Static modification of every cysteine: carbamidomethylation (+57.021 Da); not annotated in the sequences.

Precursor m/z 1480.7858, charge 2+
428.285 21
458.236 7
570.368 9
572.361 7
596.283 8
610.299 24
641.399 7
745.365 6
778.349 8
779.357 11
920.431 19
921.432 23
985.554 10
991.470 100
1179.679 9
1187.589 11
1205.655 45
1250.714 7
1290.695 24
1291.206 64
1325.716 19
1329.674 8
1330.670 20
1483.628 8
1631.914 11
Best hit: FYAPAPMAAAPAAAPVAAAAPVAEAAAAAPALK - 90%
Modifications: none | Elemental formula: C137H214N34O37S | Calculated mass: 2959.5630 Da | Precursor mass error: -2.0 ppm | Source protein: Biotin carboxyl carrier protein of acetyl-CoA carboxylase (ID616_03215, A0ABD7BEA7) | Protein positions: 44-76 | Neutral mass: 2959.557 Da
Assignments: 428.285 is y4; 570.368 is y6; 641.399 is y7; 778.349 is b7; 920.431 is b9; 985.554 is y23^2; 991.470 is b10; 1179.679 is y13; 1250.714 is y14; 1325.716 is y31^2

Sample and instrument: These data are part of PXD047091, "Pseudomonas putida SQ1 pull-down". Organism: Pseudomonas putida. Experimental condition: strain: SQ1; material: cell lysate; medium: sulfoquinovose; extract: streptavidin pull-down, on-bead digest. Digestion of the proteins employed trypsin. Spectrometer: Bruker Daltonics timsTOF series.